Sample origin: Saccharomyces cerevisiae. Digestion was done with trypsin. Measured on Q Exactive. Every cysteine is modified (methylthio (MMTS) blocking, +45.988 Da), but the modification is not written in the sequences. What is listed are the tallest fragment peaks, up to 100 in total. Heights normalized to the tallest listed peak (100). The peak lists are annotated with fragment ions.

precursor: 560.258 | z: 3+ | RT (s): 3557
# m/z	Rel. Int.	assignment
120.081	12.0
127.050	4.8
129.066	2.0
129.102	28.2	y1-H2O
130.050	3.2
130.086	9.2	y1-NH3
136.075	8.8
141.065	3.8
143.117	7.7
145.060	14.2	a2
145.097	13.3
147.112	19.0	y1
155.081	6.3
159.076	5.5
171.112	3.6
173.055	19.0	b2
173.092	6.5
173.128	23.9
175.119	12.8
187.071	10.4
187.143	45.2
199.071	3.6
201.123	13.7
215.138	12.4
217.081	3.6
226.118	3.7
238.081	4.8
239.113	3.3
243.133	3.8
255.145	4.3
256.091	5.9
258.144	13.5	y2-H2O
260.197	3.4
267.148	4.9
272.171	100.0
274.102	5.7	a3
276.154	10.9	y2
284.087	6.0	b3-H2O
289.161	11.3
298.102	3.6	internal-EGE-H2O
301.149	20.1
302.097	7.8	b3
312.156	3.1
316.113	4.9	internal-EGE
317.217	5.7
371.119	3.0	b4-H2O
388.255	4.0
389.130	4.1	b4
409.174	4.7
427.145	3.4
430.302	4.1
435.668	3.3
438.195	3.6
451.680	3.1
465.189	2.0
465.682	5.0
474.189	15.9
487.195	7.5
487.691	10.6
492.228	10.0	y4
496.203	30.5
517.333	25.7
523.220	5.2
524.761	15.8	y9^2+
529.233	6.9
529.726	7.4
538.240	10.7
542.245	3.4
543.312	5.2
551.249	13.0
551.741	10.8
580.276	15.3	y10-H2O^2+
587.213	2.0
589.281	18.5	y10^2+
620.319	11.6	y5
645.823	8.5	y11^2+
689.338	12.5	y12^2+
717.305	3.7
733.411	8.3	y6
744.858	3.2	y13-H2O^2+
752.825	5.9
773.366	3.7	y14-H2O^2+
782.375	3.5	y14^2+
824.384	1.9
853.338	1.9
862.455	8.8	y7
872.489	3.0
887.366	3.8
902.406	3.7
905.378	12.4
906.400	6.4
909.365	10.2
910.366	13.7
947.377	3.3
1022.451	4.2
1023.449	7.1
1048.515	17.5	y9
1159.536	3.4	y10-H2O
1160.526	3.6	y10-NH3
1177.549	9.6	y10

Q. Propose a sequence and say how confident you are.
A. N(+0.98)GESLEGEEIKSEEK
Confidence: 0.99

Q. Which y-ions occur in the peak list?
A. y1, y2, y4, y5, y6, y7, y9, y10, y11, y12 and y14.